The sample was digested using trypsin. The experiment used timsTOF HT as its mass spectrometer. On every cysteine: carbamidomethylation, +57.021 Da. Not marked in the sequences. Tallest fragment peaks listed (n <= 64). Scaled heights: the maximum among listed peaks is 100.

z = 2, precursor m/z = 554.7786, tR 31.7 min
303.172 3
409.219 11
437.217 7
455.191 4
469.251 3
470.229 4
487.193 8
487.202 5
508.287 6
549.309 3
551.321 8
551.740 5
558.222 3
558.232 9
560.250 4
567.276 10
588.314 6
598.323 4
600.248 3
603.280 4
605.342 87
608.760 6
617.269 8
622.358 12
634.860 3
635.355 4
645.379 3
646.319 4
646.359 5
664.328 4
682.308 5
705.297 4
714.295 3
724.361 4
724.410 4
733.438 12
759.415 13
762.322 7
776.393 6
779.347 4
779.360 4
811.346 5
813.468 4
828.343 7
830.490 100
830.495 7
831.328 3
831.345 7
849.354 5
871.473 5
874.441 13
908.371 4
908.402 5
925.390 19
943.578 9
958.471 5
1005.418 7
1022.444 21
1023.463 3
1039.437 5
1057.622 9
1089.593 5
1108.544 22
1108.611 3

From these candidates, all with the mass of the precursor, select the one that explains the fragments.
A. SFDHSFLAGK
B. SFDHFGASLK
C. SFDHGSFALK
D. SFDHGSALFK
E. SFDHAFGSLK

Answer: E

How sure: secure
Explained peaks: 1108.544 precursor, 874.441 y8, 759.415 y7, 622.358 y6, 558.232 b5, 551.321 y5, 487.193 b4, 762.322 b7, 831.345 b8-18, 849.354 b8, 705.297 b6, 303.172 y6-17^2